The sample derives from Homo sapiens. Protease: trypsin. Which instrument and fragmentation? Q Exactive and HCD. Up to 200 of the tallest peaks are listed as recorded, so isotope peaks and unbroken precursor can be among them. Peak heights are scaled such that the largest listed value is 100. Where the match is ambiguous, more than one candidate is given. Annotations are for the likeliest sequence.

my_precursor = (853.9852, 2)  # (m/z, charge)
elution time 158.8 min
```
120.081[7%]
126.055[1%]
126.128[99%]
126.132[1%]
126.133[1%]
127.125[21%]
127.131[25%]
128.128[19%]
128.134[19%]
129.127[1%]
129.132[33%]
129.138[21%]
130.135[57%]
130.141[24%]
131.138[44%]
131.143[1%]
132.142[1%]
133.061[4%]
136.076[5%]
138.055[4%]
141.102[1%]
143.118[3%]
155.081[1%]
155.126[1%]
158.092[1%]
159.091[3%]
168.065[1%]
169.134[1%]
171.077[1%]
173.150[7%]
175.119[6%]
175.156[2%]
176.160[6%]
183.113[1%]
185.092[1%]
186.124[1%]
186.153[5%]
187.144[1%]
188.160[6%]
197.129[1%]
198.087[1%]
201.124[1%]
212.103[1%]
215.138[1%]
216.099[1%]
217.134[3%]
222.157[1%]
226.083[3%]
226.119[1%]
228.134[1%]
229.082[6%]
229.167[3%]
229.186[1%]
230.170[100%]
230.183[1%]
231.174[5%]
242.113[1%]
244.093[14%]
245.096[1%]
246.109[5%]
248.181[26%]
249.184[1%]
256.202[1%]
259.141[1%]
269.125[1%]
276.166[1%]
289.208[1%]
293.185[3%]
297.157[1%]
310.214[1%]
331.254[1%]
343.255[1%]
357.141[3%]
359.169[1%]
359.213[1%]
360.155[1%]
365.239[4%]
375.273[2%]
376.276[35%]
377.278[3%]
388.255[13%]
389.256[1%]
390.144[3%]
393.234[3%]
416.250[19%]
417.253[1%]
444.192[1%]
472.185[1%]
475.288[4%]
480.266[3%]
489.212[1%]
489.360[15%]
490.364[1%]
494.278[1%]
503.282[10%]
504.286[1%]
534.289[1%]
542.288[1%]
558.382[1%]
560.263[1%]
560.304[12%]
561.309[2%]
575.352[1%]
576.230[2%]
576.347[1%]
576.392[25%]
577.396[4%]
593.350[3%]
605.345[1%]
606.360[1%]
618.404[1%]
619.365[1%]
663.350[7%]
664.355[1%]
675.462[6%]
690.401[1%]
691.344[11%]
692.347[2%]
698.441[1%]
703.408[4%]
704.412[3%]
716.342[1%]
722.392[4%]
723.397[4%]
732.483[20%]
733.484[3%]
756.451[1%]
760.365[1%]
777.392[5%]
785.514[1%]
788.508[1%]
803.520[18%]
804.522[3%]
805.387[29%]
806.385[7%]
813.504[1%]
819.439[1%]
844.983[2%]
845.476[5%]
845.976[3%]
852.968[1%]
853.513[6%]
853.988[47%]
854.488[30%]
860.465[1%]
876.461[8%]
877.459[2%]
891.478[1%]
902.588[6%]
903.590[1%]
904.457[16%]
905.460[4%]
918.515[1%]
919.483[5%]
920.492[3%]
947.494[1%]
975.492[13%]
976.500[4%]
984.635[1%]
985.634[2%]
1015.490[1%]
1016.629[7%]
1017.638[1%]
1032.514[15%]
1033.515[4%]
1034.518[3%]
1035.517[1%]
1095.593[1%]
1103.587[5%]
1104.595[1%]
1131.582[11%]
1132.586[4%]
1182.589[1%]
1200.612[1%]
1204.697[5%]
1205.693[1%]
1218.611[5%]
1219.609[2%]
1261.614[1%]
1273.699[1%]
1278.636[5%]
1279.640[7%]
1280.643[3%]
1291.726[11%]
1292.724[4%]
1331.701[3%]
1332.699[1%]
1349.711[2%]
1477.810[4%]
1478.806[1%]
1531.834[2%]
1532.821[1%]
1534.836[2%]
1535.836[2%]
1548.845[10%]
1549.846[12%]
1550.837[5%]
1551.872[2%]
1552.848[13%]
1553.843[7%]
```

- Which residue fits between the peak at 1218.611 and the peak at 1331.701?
  The spacing of 113.090 matches leucine or isoleucine (L/I), whose residue mass is 113.084.

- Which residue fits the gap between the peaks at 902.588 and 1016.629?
  They sit 114.041 apart, and that matches asparagine (N) (residue mass 114.043).

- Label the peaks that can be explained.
  y1 +K(+229.16) 376.28, y2 +L 489.36, y3 +S 576.39, y4 +V 675.46, y5 +G 732.48, y6 +A 803.52, y7 +V 902.59, y8 +N 1016.63, y10 +GM 1204.70, y11 +S 1291.73, b1 +(+229.16)-W 416.25, b2 +S 503.28, b3 +G 560.30, b4 +M 691.34, b5 +N 805.39, b6 +V 904.46, b7 +A 975.49, b8 +G 1032.51, b9 +V 1131.58, b10 +S 1218.61, b11 +L 1331.70, y3-H2O 558.38, y6-H2O 785.51, b3-H2O 542.29, b8-NH3 1015.49, b10-H2O 1200.61, a1 388.26, a2 475.29, a4 663.35, a5 777.39, a6 876.46, a7 947.49, a9 1103.59, precursor-H2O 2+ 844.98, precursor-NH3 2+ 845.48, precursor 2+ 853.99, internal SL-H2O 183.11, internal SL 201.12, internal VAG 228.13, internal SGMN 390.14, imm(W) 159.09, whole tag 230.17, tag reporter 126.13, tag reporter 126.13, tag reporter 126.13, tag reporter 127.13, tag reporter 127.13, tag reporter 128.13, tag reporter 128.13, tag reporter 129.13, tag reporter 129.13, tag reporter 129.14, tag reporter 130.14, tag reporter 130.14, tag reporter 131.14, tag reporter 131.14, tag reporter M+1 132.14, whole tag M+1 231.17, y1 M+1 377.28, a1 M+1 389.26, b1 M+1 417.25, y2 M+1 490.36, b2 M+1 504.29, b3 M+1 561.31, y3 M+1 577.40, a4 M+1 664.36, b4 M+1 692.35, y5 M+1 733.48, y6 M+1 804.52, b5 M+1 806.39, precursor-NH3 2+ M+1 845.98, precursor 2+ M+1 854.49, a6 M+1 877.46, y7 M+1 903.59, b6 M+1 905.46, b7 M+1 976.50, y8 M+1 1017.64, b8 M+1 1033.52, b8 M+2 1034.52, b8 M+3 1035.52, a9 M+1 1104.60, b9 M+1 1132.59, y10 M+1 1205.69, b10 M+1 1219.61, y11 M+1 1292.72, b11 M+1 1332.70

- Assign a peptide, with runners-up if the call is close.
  {"(+229.16)-WSGMNVAGVSLK(+229.16)": "99%"}

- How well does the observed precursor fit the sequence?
  Since the calculated m/z is 853.9868, the error works out to -1.9 ppm.

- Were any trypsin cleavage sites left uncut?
  No site was missed.

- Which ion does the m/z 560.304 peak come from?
  Ion b3 is the peak at m/z 560.304: the first 3 residues (WSG), charge 1+.